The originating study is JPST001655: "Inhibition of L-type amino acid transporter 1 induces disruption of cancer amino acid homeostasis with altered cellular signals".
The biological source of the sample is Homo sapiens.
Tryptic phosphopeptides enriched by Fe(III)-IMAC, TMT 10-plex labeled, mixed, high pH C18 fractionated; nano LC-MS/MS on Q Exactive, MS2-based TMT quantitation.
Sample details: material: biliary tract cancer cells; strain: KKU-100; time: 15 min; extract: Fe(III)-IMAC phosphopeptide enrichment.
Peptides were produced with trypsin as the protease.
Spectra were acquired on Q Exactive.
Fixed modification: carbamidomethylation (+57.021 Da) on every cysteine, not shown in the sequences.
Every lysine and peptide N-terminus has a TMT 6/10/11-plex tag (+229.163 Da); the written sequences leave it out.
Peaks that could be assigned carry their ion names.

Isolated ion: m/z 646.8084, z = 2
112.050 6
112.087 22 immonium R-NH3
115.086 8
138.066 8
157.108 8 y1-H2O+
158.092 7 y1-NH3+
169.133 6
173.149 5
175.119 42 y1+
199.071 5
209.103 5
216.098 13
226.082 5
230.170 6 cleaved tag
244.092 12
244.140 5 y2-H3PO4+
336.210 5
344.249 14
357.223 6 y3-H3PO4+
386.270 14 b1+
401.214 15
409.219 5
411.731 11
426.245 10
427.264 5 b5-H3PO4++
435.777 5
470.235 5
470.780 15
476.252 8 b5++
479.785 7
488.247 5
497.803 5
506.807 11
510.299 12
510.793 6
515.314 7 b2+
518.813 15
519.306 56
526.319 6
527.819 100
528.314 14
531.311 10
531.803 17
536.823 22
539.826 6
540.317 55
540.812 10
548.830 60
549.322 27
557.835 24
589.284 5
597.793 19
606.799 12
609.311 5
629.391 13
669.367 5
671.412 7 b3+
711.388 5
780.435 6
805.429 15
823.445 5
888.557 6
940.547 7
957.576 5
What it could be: {"RERS(+79.97)LS(+79.97)R": "90%"}
Molecular formula: C43[13C]4H88N17[15N]O20P2
Calculated mass: 1291.6002 Da
Mass error: +1.6 ppm
Intensity explained: 16%
Backbone bonds with an ion: 5 of 6
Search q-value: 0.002
Taxon: Homo sapiens
Precursor neutral mass: 1291.602 Da
Order not fixed by the main ion series: S4-L5